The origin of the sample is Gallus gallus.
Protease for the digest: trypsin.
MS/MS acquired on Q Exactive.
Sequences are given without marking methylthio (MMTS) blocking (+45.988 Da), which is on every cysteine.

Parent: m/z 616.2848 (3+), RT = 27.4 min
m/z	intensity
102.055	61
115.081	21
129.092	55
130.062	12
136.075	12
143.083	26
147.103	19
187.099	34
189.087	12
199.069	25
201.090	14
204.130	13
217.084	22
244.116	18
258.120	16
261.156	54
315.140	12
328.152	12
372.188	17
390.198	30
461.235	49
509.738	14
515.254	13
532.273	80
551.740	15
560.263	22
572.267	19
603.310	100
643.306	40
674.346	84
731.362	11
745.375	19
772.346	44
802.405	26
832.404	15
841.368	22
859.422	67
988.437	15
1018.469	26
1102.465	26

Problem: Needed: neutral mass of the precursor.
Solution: From (m/z − 1.00728) × 3 we get 1845.833 Da.

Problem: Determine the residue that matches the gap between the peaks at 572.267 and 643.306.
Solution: Peak-to-peak difference 71.039; matches alanine (A), residue mass 71.037.

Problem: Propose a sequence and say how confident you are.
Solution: KEAGEGAESEGGAAAAAEGGK
Confidence: 99%

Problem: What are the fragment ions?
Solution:
- imm. E, 102.06
- AA internal, 143.08
- ES-CO internal, 189.09
- ES internal, 217.08
- y3, 261.16
- y4-H2O, 372.19
- y4, 390.20
- y5, 461.24
- y6, 532.27
- b12++, 551.74
- b6, 572.27
- y7, 603.31
- b7, 643.31
- y8, 674.35
- b8, 772.35
- y10, 802.41
- b9-H2O, 841.37
- y11, 859.42
- b12, 1102.47

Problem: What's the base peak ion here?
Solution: Peak at m/z 603.310, assigned y7: the last 7 residues (AAAEGGK), charge 1+.

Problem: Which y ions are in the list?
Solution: y3, y4, y5, y6, y7, y8, y10 and y11.

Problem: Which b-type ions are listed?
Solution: b6, b7, b8 and b12.

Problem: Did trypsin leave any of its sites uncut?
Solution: Yes, 1; the enzyme did not cut after K1.